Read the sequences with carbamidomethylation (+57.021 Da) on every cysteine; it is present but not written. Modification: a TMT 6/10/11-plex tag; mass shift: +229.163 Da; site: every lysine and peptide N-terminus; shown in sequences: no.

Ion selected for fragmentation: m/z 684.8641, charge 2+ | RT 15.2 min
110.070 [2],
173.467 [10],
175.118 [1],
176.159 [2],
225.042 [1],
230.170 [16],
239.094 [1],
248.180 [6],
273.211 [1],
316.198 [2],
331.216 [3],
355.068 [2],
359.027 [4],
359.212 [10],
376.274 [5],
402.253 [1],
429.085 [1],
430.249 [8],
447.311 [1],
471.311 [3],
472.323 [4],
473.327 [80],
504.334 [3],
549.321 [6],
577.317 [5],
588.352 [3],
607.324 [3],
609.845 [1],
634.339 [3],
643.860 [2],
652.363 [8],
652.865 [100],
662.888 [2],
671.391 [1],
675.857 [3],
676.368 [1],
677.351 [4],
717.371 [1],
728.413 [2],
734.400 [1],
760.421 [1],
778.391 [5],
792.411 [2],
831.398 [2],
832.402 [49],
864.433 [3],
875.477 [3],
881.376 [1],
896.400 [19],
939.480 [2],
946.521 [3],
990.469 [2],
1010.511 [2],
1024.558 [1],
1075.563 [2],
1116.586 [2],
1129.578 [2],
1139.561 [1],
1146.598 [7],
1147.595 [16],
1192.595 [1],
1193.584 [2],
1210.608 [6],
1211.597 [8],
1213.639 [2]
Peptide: EAFGM[Oxidation]DPK [very strong, 99%]
Modified residues: oxidation on M5
Molecular formula: C55[13C]8H99N11[15N]2O18S
Calculated mass: 1367.7161 Da
Precursor error: -1.8 ppm
Cleavages seen: 7 of 7
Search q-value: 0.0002
Protein match: Nuclear movement protein nudC (CTHT_0060780, G0SF47)
Position in protein: 20-27
Organism: Chaetomium thermophilum
Matched peaks:
mz,ion
230.17,cleaved tag
331.22,a1
359.21,b1
376.27,y1
402.25,a2
430.25,b2
473.33,y2
549.32,a3
577.32,b3
588.35,y3
634.34,b4
652.87,precursor-CH4SO 2+
671.39,y4-CH4SO
675.86,precursor-H2O 2+
717.37,b5-CH4SO
728.41,y5-CH4SO
792.41,y5
832.40,b6-CH4SO
875.48,y6-CH4SO
896.40,b6
939.48,y6
946.52,y7-CH4SO
1010.51,y7

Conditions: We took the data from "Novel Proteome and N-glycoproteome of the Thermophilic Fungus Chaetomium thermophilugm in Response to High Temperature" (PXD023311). The sample comes from Thermochaetoides thermophila. Recorded for this sample: strain: CGMCC 3.17990; material: mycelium; medium: CCM medium; time: 3 days growth; temperature: 30, 50 and 55 °C mixed in one TMT set; fraction: 10. The sample was digested using trypsin. The spectra come from Q Exactive Plus, and fragmentation was by HCD.